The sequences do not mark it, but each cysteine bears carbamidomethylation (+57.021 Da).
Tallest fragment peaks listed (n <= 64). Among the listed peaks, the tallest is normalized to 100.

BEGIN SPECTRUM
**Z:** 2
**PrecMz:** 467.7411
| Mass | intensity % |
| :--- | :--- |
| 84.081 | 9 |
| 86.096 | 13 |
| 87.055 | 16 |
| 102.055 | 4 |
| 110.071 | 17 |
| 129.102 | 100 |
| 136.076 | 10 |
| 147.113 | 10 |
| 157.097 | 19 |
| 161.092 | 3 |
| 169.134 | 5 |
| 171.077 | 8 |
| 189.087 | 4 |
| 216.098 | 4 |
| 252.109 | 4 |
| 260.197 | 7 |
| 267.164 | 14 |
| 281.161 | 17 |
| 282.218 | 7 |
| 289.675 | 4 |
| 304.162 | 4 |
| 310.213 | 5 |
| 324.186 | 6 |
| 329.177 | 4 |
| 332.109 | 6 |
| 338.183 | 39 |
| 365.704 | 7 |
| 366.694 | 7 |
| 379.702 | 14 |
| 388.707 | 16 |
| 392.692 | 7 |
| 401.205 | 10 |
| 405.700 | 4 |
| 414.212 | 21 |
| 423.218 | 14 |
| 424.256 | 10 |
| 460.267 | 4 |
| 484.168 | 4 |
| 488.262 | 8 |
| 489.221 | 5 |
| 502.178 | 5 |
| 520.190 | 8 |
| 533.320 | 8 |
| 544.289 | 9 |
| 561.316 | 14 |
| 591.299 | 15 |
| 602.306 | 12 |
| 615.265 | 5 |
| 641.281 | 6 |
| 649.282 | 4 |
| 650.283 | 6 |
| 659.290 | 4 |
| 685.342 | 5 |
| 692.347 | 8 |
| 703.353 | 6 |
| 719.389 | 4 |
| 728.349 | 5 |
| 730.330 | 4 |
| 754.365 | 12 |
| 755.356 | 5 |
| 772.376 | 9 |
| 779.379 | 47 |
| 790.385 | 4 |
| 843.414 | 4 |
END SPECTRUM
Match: none found
Neutral mass: 933.468 Da

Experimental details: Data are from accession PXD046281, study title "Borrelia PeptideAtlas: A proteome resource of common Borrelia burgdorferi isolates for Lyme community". The sample material stems from Borreliella burgdorferi. Recorded for this sample: run type: fraction series; strain: B31-5A4; extract: total proteome, high pH reversed-phase fractionation; fraction: fraction 4.